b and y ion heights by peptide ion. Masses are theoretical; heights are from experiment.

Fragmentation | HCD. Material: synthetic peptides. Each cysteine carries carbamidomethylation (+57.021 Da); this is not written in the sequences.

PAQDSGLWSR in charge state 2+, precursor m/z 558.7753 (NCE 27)
169.097 : 100.0 = b2+; 175.119 : 30.2 = y1+; 262.151 : 13.9 = y2+; 297.156 : 53.0 = b3+; 412.183 : 36.1 = b4+; 474.730 : 32.2 = y8++
499.215 : 7.6 = b5+; 510.249 : 16.7 = y9++; 618.336 : 40.2 = y5+; 669.320 : 8.5 = b7+; 705.368 : 58.8 = y6+; 820.395 : 61.4 = y7+
948.453 : 82.2 = y8+; 1019.490 : 49.0 = y9+

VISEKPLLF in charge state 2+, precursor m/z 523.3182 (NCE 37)
166.086 : 35.2 = y1+; 213.160 : 34.0 = b2+; 279.168 : 40.3 = b5++; 279.170 : 40.3 = y2+; 300.192 : 3.1 = b3+; 392.254 : 3.1 = y3+
429.234 : 1.2 = b4+; 489.307 : 100.0 = y4+; 557.329 : 2.0 = b5+; 617.402 : 22.9 = y5+; 654.382 : 2.0 = b6+; 746.445 : 3.2 = y6+
767.466 : 5.8 = b7+; 833.477 : 47.0 = y7+; 880.550 : 1.7 = b8+; 946.561 : 6.3 = y8+

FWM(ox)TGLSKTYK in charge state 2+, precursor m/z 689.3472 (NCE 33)
147.113 : 21.5 = y1+; 310.176 : 15.6 = y2+; 334.155 : 71.0 = b2+; 411.224 : 21.7 = y3+; 481.190 : 19.3 = b3+; 522.773 : 13.4 = y9++
539.319 : 12.8 = y4+; 582.238 : 3.1 = b4+; 615.813 : 25.3 = y10++; 626.351 : 26.5 = y5+; 739.435 : 11.2 = y6+; 796.456 : 51.5 = y7+
897.504 : 100.0 = y8+; 1044.539 : 65.9 = y9+

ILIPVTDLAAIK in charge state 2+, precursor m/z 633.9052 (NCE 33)
147.113 : 2.5 = y1+; 227.175 : 100.0 = b2+; 260.197 : 1.7 = y2+; 331.234 : 2.8 = y3+; 340.259 : 5.7 = b3+; 402.271 : 3.9 = y4+
464.279 : 45.4 = y9++; 515.355 : 5.3 = y5+; 520.821 : 8.2 = y10++; 630.382 : 3.1 = y6+; 731.430 : 19.9 = y7+; 830.498 : 7.4 = y8+
927.551 : 86.6 = y9+; 1040.635 : 9.5 = y10+; 1153.719 : 1.4 = y11+

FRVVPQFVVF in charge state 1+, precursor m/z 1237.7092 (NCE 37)
265.155 : 9.4 = y2+; 304.177 : 67.2 = b2+; 403.245 : 33.8 = b3+; 502.314 : 31.4 = b4+; 727.425 : 9.8 = b6+; 736.403 : 20.0 = y6+
874.493 : 10.4 = b7+; 973.562 : 10.5 = b8+; 1072.630 : 10.4 = b9+; 1090.641 : 100.0 = y9+

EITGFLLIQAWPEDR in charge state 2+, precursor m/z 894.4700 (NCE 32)
175.119 : 38.8 = y1+; 243.134 : 11.9 = b2+; 290.146 : 22.7 = y2+; 344.182 : 4.5 = b3+; 401.203 : 10.8 = b4+; 516.241 : 100.0 = y4+
548.271 : 20.5 = b5+; 661.356 : 20.4 = b6+; 702.321 : 55.0 = y5+; 773.358 : 47.4 = y6+; 774.440 : 10.0 = b7+; 887.524 : 2.9 = b8+
901.416 : 71.2 = y7+; 1014.500 : 82.3 = y8+; 1127.584 : 72.8 = y9+; 1240.668 : 48.7 = y10+; 1387.737 : 8.6 = y11+; 1444.758 : 14.7 = y12+
1545.806 : 11.5 = y13+

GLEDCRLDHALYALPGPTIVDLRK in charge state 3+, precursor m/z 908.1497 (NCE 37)
147.113 : 1.2 = y1+; 171.113 : 5.9 = b2+; 300.155 : 1.5 = b3+; 303.214 : 2.5 = y2+; 416.298 : 40.0 = y3+; 471.293 : 6.0 = y8++
499.803 : 3.3 = y9++; 531.325 : 3.4 = y4+; 548.330 : 4.4 = y10++; 548.746 : 60.1 = b9++; 584.264 : 100.0 = b10++; 630.393 : 6.8 = y5+
640.806 : 54.5 = b11++; 722.338 : 20.4 = b12++; 743.477 : 6.2 = y6+; 757.856 : 11.8 = b13++; 844.525 : 3.8 = y7+; 941.578 : 7.1 = y8+
998.599 : 13.0 = y9+; 1095.652 : 76.9 = y10+; 1167.521 : 4.2 = b10+; 1279.773 : 5.1 = y12+; 1442.837 : 2.7 = y13+; 1627.790 : 2.8 = b14+

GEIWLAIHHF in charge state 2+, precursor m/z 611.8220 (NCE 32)
166.086 : 100.0 = y1+; 187.071 : 34.1 = b2+; 303.145 : 53.8 = y2+; 440.204 : 50.7 = y3+; 462.248 : 11.8 = y7++; 486.235 : 29.2 = b4+
529.283 : 5.9 = b9++; 553.288 : 16.3 = y4+; 624.325 : 59.0 = y5+; 737.409 : 67.2 = y6+; 923.489 : 63.9 = y7+

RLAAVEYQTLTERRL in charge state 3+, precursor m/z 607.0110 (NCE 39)
132.102 : 11.9 = y1+; 222.656 : 27.0 = y3++; 288.203 : 11.8 = y2+; 412.267 : 30.8 = b4+; 511.335 : 38.8 = b5+; 590.328 : 19.4 = y9++
640.378 : 100.0 = b6+; 674.394 : 10.0 = y5+; 704.383 : 5.1 = y11++; 739.902 : 4.6 = y12++; 766.415 : 6.1 = b13++; 775.420 : 38.8 = y13++
787.478 : 6.9 = y6+; 803.441 : 25.2 = b7+; 831.962 : 8.4 = y14++; 888.526 : 5.2 = y7+; 931.500 : 6.2 = b8+